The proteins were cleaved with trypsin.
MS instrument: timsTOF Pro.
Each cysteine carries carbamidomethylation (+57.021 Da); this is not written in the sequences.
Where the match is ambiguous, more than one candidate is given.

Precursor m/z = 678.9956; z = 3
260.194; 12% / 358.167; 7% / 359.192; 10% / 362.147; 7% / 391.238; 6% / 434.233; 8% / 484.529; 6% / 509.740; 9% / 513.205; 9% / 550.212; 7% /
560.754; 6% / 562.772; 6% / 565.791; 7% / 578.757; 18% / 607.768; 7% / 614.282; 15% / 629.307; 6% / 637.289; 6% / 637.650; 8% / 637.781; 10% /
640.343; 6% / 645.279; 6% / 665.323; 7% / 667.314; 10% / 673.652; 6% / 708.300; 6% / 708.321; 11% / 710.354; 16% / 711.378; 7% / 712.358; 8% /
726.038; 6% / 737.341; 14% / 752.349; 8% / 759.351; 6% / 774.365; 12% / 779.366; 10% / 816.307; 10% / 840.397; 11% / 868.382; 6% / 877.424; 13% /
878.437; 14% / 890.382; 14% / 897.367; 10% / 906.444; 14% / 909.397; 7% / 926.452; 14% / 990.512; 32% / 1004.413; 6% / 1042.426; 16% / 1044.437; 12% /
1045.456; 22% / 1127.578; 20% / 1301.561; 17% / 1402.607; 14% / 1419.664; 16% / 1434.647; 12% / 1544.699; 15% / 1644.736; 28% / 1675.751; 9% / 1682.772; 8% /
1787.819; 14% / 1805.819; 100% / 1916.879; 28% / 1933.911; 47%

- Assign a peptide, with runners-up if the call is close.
  TKEEQYEHLDELEMLK
Reliability: 0.99

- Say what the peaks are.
  y2+ at 260.19 | y3+ at 391.24 | y7+ at 877.42 | y8+ at 990.51 | y9+ at 1127.58 | y11+ at 1419.66 | y11++ at 710.35 | y12++ at 774.37 | y14+ at 1805.82 | y15+ at 1933.91 | b3+ at 359.19 | b6+ at 779.37 | b8+ at 1045.46 | b10++ at 637.29 | b11+ at 1402.61 | b13+ at 1644.74 | y14-H2O+ at 1787.82 | y15-NH3+ at 1916.88 | b7-H2O+ at 890.38 | internal-EEQY at 550.21